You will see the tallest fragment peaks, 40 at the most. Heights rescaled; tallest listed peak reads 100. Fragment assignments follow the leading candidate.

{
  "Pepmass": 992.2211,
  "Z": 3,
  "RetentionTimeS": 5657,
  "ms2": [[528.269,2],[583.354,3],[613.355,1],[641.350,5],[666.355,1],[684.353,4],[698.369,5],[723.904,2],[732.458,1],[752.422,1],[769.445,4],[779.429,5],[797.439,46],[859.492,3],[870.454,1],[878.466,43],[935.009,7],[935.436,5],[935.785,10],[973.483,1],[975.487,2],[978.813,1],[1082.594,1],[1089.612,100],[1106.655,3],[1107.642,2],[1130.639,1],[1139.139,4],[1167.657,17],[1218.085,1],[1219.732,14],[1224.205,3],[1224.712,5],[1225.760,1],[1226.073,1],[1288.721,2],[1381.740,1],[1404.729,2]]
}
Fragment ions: 732.458 = y(6); 1288.721 = y(11); 723.904 = y(13) 2+ +GT; 878.466 = y(16) 2+ +PPD; 935.009 = y(17) 2+ +L; 1089.612 = y(20) 2+ +PVL; 1139.139 = y(21) 2+ +V; 1167.657 = y(22) 2+ +G; 1224.205 = y(23) 2+ +I; 1381.740 = y(26) 2+ +GEQ(+0.98); 528.269 = b(5); 641.350 = b(6) +I; 698.369 = b(7) +G; 797.439 = b(8) +V; 1106.655 = b(11) +PVL; 1219.732 = b(12) +L; 1130.639 = y(21)-NH3 2+; 779.429 = b(8)-H2O; 613.355 = a(6); 769.445 = a(8); 1224.712 = y(23) 2+ isotope
Rank 1: VLGEQ(+0.98)IGVPVLLPPDGTTRPSDLYPLVK - probable, 85%; or something unlisted - unlikely, 15%
Mods: deamidation on Q5; Monoisotopic mass: 2973.6427 Da; Mass error: -0.4 ppm; Explained intensity: 87%; Bond coverage: 10 of 27; Observed mass: 2973.641 Da

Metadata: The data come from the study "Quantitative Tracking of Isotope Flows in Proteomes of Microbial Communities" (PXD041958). Sample details: organism: acid mine drainage microbial community; material: biofilm; time: time point 0; setting: laboratory bioreactor, 40 °C, aerobic. The digest was prepared with trypsin. Data were collected with CID fragmentation on LTQ Orbitrap Velos.